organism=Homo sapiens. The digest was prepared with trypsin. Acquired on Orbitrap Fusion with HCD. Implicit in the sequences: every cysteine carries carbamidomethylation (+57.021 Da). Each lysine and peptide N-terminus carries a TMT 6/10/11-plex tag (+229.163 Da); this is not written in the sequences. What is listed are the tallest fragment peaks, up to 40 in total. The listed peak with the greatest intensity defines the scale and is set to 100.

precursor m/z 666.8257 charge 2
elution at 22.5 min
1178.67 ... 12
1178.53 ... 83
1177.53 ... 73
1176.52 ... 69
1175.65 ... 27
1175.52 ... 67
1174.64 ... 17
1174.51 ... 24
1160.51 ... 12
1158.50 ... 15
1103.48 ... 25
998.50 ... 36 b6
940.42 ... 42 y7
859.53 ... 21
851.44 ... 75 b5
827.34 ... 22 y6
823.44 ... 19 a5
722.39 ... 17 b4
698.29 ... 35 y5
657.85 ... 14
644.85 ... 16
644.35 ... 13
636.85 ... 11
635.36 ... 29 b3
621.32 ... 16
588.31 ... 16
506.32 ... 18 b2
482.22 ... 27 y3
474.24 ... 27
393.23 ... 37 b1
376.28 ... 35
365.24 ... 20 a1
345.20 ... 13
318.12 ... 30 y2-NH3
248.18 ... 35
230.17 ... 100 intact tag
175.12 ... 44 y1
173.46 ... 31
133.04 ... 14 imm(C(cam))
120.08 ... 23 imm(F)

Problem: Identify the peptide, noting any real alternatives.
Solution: YIESEFCR
Confidence: very high

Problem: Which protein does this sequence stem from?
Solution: Protein FAM228B (FAM228B, P0C875), residues 219 to 226.